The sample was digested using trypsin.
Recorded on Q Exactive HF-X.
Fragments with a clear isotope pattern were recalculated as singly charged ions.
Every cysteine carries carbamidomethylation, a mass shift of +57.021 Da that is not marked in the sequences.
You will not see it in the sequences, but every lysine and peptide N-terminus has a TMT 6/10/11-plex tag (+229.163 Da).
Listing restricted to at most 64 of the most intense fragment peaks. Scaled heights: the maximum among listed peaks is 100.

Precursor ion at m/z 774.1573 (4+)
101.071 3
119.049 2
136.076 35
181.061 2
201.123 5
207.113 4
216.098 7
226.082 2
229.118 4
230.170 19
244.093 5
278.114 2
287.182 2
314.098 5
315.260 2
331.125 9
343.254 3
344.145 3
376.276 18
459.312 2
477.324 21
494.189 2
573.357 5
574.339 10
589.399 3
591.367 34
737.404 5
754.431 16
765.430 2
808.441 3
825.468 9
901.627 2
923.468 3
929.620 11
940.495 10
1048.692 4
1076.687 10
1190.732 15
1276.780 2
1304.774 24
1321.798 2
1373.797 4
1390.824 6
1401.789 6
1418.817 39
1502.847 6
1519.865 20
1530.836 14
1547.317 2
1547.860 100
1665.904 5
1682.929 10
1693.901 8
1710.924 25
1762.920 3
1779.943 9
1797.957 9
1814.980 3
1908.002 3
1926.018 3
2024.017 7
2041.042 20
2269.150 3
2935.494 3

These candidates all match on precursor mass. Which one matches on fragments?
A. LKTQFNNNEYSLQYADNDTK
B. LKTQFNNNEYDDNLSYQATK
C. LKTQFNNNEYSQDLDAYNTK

C. Matched b and y ions: 11 for A, 10 for B and 18 for C.

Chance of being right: 99%
Identified fragments: [(1547.860, "b9"), (1418.817, "b8"), (136.076, "imm(Y)"), (591.367, "y3"), (1710.924, "b10"), (1304.774, "b7"), (477.324, "y2"), (2041.042, "b13"), (1519.865, "a9"), (230.170, "tag ion"), (376.276, "y1"), (754.431, "y4"), (1190.732, "b6"), (1530.836, "b9-NH3"), (929.620, "b4"), (574.339, "y3-NH3"), (1076.687, "b5"), (940.495, "y6"), (1682.929, "a10"), (825.468, "y5"), (331.125, "int. SQD"), (1779.943, "b11-H2O"), (1797.957, "b11"), (1693.901, "b10-NH3"), (216.098, "int. SQ"), (2024.017, "b13-NH3"), (1401.789, "b8-NH3"), (1390.824, "a8"), (244.093, "int. NE"), (573.357, "y3-H2O"), (737.404, "y4-NH3"), (201.123, "int. DL-CO"), (229.118, "int. DL"), (1048.692, "a5"), (2269.150, "b15"), (923.468, "y6-NH3"), (1908.002, "b12-H2O"), (101.071, "imm(Q)"), (343.254, "b1"), (1926.018, "b12"), (344.145, "int. DLD"), (808.441, "y5-NH3"), (1547.317, "precursor++"), (459.312, "y2-H2O"), (1276.780, "a7"), (287.182, "y3-H2O++"), (765.430, "b9-H2O++"), (315.260, "a1"), (278.114, "int. YN"), (226.082, "int. NE-H2O"), (494.189, "int. NEYS"), (901.627, "a4")]